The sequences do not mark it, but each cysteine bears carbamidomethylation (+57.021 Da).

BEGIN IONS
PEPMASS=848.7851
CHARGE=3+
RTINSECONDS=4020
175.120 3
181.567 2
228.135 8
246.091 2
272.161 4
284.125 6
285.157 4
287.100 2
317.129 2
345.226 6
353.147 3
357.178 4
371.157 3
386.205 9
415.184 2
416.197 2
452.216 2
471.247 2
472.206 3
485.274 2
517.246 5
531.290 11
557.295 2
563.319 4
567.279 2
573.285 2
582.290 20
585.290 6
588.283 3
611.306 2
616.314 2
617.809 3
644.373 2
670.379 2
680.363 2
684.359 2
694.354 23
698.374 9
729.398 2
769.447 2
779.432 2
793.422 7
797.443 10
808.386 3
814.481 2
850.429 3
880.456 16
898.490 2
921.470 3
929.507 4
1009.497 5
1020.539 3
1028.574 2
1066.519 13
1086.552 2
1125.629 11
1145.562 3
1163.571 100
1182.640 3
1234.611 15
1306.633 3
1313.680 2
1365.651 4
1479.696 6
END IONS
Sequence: ELEHEK[+42.0106]LVGGGDLPVDK[+42.0106]EILNR
ID confidence: speculative
Precursor neutral mass: 2543.333 Da
Explained peaks: 175.12: y1, 563.32: y9 2+, 644.37: y5, 808.39: b6, 814.48: y6, 921.47: b7, 929.51: y7, 1020.54: b8, 1028.57: y8, 1125.63: y9, 1306.63: b12

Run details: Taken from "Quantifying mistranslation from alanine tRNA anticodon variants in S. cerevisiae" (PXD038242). The specimen is from Saccharomyces cerevisiae. Peptides were produced with trypsin as the protease. For these measurements the instrument was Orbitrap Eclipse and fragmentation was done by HCD.